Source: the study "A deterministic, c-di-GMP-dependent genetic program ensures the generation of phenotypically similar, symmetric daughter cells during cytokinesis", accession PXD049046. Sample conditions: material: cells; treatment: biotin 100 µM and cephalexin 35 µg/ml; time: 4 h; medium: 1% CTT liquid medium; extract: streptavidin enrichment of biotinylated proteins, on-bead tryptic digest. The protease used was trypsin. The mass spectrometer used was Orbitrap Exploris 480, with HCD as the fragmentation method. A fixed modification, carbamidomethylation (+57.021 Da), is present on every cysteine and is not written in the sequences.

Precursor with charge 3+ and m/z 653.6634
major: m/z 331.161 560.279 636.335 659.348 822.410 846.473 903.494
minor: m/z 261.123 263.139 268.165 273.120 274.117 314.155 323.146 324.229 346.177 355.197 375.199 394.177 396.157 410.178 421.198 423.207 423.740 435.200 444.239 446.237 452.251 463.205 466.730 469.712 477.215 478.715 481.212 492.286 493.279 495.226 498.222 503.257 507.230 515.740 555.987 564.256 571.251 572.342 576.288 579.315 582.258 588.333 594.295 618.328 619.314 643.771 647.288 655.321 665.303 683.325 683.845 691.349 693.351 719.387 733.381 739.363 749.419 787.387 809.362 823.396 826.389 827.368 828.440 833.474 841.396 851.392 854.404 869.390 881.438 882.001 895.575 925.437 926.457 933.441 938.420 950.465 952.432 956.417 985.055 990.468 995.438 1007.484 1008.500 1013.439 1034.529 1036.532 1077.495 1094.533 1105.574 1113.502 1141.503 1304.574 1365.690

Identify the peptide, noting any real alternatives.
TMYVVPYAMGPIGSPFTK
Confidence: firm, 99%

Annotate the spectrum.
  492.29 y4
  579.32 y5
  636.34 y6
  749.42 y7
  846.47 y8
  423.74 y8^2
  903.49 y9
  452.25 y9^2
  1034.53 y10
  1105.57 y11
  1365.69 y13
  396.16 b3
  495.23 b4
  594.30 b5
  691.35 b6
  854.40 b7
  925.44 b8
  1113.50 b10
  618.33 y6-H2O
  619.31 y6-NH3
  477.22 b4-H2O
  576.29 b5-H2O
  268.17 int GPI
  346.18 int PFT
  355.20 int PIGS
  394.18 int MYV

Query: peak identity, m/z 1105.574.
You are looking at y11 at m/z 1105.574, which corresponds to the last 11 residues (AMGPIGSPFTK), charge 1+.

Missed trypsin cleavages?
No.

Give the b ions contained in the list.
b3, b4, b5, b6, b7, b8 and b10.

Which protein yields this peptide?
Phosphoenolpyruvate carboxykinase [GTP] (pckG, A0AAE6KWQ7), residues 125 to 142.